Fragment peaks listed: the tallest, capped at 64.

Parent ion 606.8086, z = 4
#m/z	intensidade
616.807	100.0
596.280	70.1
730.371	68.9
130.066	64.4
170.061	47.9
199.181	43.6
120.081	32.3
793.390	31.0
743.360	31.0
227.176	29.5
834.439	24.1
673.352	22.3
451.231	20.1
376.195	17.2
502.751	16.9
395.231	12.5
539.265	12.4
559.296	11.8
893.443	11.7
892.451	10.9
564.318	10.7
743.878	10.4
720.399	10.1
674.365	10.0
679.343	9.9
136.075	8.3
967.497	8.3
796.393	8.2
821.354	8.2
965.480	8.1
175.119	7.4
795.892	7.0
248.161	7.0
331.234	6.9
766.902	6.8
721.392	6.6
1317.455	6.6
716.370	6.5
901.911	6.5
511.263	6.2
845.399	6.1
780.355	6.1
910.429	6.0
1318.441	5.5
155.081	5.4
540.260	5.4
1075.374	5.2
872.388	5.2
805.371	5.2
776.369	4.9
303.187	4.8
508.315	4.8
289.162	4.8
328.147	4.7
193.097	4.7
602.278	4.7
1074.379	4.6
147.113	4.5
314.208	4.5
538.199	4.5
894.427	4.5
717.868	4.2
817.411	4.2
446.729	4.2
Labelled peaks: 147.113 (y(1)), 248.161 (y(2)), 395.231 (y(3)), 508.315 (y(4)), 303.187 (y(5)^2), 720.399 (y(6)), 834.439 (y(7)), 965.480 (y(8)), 540.260 (y(9)^2), 502.751 (b(8)^2), 559.296 (b(9)^2), 616.807 (b(10)^2), 673.352 (b(11)^2), 730.371 (b(12)^2), 795.892 (b(13)^2), 910.429 (b(15)^2), 817.411 (y(7)-NH3), 901.911 (b(15)-NH3^2), 120.081 (imm. F), 136.075 (imm. Y), 796.393 (b(13)^2 M+1)
Possible peptides:
1. RGYRDINEIDINMNDPLFTK (99%)
Modified residues: none
Calculated mass: 2423.1903 Da
Precursor error: +6.2 ppm
Backbone bonds with an ion: 12 of 19
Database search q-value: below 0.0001
Organism: Mus musculus
Measured neutral mass: 2423.205 Da

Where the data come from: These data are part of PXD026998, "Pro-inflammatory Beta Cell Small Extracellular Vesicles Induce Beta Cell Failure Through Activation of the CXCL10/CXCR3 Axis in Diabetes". This sample is of Mus musculus origin. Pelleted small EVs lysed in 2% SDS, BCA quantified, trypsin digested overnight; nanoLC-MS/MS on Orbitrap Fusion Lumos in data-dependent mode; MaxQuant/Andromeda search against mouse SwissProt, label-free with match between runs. The digesting enzyme was trypsin. Spectra from Orbitrap Fusion Lumos, fragmentation method HCD.